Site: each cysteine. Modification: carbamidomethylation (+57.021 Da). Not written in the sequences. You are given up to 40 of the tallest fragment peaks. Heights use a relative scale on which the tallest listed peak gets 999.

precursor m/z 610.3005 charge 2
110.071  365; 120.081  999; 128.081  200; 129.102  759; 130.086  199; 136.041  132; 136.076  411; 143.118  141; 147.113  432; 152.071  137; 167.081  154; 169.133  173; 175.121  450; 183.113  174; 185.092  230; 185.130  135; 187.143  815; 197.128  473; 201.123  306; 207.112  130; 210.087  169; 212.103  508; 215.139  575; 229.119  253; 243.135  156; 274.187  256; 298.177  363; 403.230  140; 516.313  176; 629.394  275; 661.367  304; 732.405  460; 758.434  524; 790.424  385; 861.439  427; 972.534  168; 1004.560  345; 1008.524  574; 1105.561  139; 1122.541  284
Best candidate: PNFEANTTIGR, strong
Mods: none | Formula: C52H82N16O18 | Calculated mass: 1218.5993 Da | Error: -10.5 ppm | Bond coverage: 6 of 10 | From protein: Peroxiredoxin-6 (Prdx6, O08709) | Location: 12-22 | Organism: Mus musculus | Observed mass: 1218.586 Da | Cleavage: one end was not made by the enzyme | Stretches of unproven order: N6-G10
Marked peaks:
* 120.081 = immonium F
* 175.121 = y1
* 212.103 = b2
* 661.367 = y6
* 732.405 = y7
* 861.439 = y8
* 1008.524 = y9
* 1122.541 = y10

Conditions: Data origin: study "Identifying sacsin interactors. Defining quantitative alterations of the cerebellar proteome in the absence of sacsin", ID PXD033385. The study covers Homo sapiens and Mus musculus. Enzymatic digestion was performed using trypsin. Fragmentation = HCD.